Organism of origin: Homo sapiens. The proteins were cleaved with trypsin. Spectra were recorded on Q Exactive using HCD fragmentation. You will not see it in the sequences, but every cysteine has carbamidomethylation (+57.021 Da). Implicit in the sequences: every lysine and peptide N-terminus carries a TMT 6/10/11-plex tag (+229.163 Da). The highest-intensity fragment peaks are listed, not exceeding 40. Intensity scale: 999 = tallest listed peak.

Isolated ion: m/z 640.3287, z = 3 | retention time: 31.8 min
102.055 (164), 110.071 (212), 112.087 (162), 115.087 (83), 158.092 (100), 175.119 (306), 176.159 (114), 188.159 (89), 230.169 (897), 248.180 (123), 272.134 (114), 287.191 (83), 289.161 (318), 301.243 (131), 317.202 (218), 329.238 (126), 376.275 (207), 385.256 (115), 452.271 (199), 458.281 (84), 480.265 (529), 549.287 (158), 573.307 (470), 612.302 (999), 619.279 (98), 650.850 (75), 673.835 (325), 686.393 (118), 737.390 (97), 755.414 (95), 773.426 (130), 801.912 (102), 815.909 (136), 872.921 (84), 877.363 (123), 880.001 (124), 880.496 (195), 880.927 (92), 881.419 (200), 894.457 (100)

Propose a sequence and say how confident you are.
1. VEDLSLREENSENR (very strong, 99%)

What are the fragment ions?
102.055 is imm. E, 112.087 is imm. R-NH3, 158.092 is y1-NH3, 175.119 is y1, 230.169 is tag ion, 272.134 is y2-NH3, 289.161 is y2, 301.243 is a1, 329.238 is b1, 458.281 is b2, 573.307 is b3, 619.279 is y5, 650.850 is b9^2+, 673.835 is y11^2+, 686.393 is b4, 755.414 is b5-H2O, 773.426 is b5, 815.909 is b12^2+, 877.363 is y7

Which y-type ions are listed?
y1, y2, y5, y7 and y11.